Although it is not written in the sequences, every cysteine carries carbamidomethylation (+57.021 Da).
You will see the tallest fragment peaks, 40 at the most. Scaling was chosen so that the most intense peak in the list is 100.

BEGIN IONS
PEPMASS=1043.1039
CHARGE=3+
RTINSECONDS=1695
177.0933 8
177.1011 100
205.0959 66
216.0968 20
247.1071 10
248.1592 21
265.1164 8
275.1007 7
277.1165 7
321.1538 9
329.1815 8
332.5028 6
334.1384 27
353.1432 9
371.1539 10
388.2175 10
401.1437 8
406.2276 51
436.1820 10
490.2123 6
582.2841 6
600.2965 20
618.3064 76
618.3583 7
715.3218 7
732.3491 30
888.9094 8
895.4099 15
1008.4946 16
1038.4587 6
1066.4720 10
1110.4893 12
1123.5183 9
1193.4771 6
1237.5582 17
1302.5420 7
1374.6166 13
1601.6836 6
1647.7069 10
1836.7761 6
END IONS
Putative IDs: {"GFEYGSGFSGSEM[+15.9949]KGSEHNDLYNPDGTTK": 0.90}
Molecular formula: C133H191N35O51S
Precursor mass error: -8.0 ppm
Backbone bonds with an ion: 12 of 28
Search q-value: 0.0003
Order taken from the database: G1-F2, Y4-K14, G15-E17, P24-D25, G26-T27, T28-K29
Ions assigned: y2 (248.1592), y4 (406.2276), y6 (618.3064), y7 (732.3491), y8 (895.4099), y9 (1008.4946), y10 (1123.5183), y11 (1237.5582), y12 (1374.6166), y15 (1647.7069), b2 (205.0959), b3 (334.1384), y4-H2O (388.2175), y6-H2O (600.2965), y7-NH3 (715.3218), a2 (177.1011), internal-FE (277.1165), internal-PDGT (371.1539)

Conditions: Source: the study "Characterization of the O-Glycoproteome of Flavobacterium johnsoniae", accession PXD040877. In terms of species, the sample is from Flavobacterium johnsoniae UW101. Sample conditions: strain: UW101; material: soluble fraction; extract: SDS-PAGE gel bands, trypsin digest. Digestion: trypsin. Note that the instrument was Orbitrap Fusion Lumos.